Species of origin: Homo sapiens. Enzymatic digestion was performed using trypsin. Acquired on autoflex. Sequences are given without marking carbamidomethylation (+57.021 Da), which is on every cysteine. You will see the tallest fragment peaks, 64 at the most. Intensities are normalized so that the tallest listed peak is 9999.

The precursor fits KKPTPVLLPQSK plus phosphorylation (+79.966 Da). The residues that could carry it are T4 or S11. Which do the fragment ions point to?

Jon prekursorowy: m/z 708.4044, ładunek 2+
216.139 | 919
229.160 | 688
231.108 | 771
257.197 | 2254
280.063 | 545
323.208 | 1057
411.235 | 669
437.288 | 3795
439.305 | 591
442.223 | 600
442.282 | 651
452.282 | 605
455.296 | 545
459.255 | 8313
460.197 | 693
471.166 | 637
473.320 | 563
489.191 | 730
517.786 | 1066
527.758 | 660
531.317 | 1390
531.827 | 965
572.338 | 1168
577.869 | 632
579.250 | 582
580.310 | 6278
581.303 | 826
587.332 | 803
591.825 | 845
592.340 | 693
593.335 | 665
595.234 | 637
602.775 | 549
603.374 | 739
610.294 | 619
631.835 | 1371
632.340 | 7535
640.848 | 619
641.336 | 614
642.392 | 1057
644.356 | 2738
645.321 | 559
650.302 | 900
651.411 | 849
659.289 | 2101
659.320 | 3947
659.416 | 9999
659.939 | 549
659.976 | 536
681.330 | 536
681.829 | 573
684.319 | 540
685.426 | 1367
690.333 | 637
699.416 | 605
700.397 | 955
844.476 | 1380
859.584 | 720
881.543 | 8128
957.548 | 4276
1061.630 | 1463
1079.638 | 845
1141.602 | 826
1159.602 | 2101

The site that agrees with y4 at 459.255, y8 at 881.543 and b8 at 957.548 is T4 and not S11. It sits on T4: KKPT(ph)PVLLPQSK.

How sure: 99%
Annotated peaks:
y2-H2O	216.139
b2	257.197
b4-H3PO4	437.288
y4-NH3	442.223
y4	459.255
y10-H3PO4(2+)	531.317
y5	572.338
y10(2+)	580.310
b10(2+)	591.825
y11(2+)	644.356
precursor-H3PO4(2+)	659.416
y6	685.426
b7	844.476
b8-H3PO4	859.584
y8	881.543
b8	957.548
y10-H3PO4	1061.630
y10-H2O	1141.602
y10	1159.602